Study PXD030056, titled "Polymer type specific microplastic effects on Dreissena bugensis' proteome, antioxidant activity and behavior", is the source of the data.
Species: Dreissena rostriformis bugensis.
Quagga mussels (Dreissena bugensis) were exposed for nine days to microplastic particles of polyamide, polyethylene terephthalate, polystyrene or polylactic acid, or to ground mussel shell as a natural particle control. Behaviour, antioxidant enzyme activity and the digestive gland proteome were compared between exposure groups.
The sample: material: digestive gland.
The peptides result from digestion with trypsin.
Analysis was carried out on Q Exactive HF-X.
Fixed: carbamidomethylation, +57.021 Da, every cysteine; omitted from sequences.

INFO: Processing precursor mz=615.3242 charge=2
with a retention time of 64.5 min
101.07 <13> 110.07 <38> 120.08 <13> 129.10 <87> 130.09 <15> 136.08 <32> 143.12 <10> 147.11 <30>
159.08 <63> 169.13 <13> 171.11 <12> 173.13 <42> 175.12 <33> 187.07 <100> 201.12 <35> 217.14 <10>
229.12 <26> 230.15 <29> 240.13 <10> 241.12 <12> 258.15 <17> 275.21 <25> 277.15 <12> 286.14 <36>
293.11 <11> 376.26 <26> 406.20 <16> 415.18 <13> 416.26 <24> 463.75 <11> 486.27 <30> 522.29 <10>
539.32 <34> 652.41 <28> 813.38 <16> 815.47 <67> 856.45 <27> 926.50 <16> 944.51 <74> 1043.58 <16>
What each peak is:
129.10 y1-18
130.09 y1-17
136.08 imm. Y
143.12 int(AV-28)
147.11 y1
159.08 a2
171.11 int(AV)
187.07 b2
201.12 int(VE-28)
229.12 int(VE)
230.15 int(TK)
258.15 a3
275.21 y2
277.15 int(YL)
286.14 b3
293.11 int(EY)
376.26 y3
406.20 int(EYL)
415.18 b4
463.75 y7-18^2+
522.29 y8^2+
539.32 y4
652.41 y5
815.47 y6
926.50 y7-18
944.51 y7
1043.58 y8
Ranking:
1. DAVEYLYTKK (99%)
Chemical formula: C57H88N12O18
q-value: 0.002
Residues whose order the peaks leave open: D1-A2